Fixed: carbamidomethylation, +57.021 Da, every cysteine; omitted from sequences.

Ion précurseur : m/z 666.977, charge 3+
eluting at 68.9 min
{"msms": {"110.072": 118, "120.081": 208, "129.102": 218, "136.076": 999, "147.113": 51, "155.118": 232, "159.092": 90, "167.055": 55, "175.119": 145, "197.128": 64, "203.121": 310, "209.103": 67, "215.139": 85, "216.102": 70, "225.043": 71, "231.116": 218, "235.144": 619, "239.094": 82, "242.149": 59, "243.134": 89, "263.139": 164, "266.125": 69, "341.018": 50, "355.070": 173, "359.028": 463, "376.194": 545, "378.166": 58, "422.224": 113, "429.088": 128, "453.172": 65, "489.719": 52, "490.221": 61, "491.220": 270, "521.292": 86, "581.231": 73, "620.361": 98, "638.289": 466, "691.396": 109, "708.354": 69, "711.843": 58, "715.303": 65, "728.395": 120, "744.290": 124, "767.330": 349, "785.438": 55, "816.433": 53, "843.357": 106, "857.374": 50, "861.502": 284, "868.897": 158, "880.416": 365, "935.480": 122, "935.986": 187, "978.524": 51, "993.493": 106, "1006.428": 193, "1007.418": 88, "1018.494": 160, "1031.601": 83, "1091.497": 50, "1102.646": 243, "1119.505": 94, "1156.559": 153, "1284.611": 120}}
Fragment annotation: 175.119 [y1 +R], 376.194 [y4 +GGS], 491.220 [y5 +D], 638.289 [y6 +F], 767.330 [y7 +E], 880.416 [y8 +L], 993.493 [y9 +I], 1156.559 [y10 +Y], 1284.611 [y11 +Q], 868.897 [y15^2], 263.139 [b2 +YV], 378.166 [b3 +D], 715.303 [b6 +EAH], 843.357 [b7 +Q], 1006.428 [b8 +Y], 1119.505 [b9 +I], 235.144 [a2], 209.103 [int AH], 215.139 [int LE-28], 243.134 [int LE], 266.125 [int HQ], 453.172 [int DEAH], 110.072 [H immonium], 120.081 [F immonium], 136.076 [Y immonium]
Ranking:
#1 YVDEAHQYILEFDGGSR	very high
PTMs: none
Molecular formula: C89H127N23O30
Monoisotopic mass: 1997.9119 Da
Explained intensity: 55%
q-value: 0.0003
Stretches of unproven order: Y1-V2, E4-H6, G14-S16

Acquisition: The sample was prepared from Sus scrofa domesticus. Synaptosomes were solubilised in digitonin or LMNG, with optional anti-GluA2 pre-depletion, then GluA4 complexes were purified by nanobody. Eluates were reduced, alkylated and trypsin-digested, then desalted on stage tips. Nano-LC C18 Q Exactive Plus DDA top15; MaxQuant LFQ/iBAQ. Sample details: material: cerebellar synaptosome AMPA receptor complexes; treatment: GluA4 nanobody (Nb74) pull-down. Enzyme: trypsin. Instrument used: Q Exactive Plus. Fragmentation used: HCD.